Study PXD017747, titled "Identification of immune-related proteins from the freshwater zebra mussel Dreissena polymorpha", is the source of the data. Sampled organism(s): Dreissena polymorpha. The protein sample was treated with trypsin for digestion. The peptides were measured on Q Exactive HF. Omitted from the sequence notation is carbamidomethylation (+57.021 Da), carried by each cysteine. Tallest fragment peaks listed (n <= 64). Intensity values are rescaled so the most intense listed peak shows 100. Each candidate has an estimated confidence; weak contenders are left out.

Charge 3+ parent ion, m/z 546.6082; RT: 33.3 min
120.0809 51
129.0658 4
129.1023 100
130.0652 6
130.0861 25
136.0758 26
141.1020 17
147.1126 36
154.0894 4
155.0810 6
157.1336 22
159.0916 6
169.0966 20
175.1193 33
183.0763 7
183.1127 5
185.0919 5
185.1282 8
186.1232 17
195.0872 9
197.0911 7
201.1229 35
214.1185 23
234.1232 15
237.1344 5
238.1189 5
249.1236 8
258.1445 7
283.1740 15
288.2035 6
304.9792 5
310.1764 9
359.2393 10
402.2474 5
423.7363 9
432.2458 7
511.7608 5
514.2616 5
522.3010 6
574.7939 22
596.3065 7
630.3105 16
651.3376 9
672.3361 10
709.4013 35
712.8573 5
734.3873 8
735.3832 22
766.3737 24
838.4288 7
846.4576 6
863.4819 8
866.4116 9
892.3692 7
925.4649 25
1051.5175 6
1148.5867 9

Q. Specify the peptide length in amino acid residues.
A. Number of residues: 14.

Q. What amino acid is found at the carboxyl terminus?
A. It is lysine (K).

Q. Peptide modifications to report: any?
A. Modifications to report: none.

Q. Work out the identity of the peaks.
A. 120.08 is imm F | 129.10 is y(1)-H2O | 130.09 is y(1)-NH3 | 136.08 is imm Y | 147.11 is y(1) | 186.12 is a(2) | 197.09 is b(2)-NH3 | 214.12 is b(2) | 249.12 is y(4)-NH3++ | 283.17 is int PGK | 310.18 is y(2) | 514.26 is y(4) | 574.79 is y(10)++ | 630.31 is y(11)-H2O++ | 651.34 is y(5) | 712.86 is y(12)++ | 866.41 is y(7) | 1051.52 is y(9) | 1148.59 is y(10)

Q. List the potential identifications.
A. VNFEPGKSQHGFYK, confident, 99%

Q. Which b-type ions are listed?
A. b2.

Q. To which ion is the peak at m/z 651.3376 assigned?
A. m/z 651.3376 is assigned as y(5), that is, the last 5 residues (HGFYK), charge 1+.

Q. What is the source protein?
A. Uncharacterized protein (DPMN_187043, A0A9D4I746), residues 176 to 189.

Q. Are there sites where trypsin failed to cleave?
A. Uncut after K7; total 1.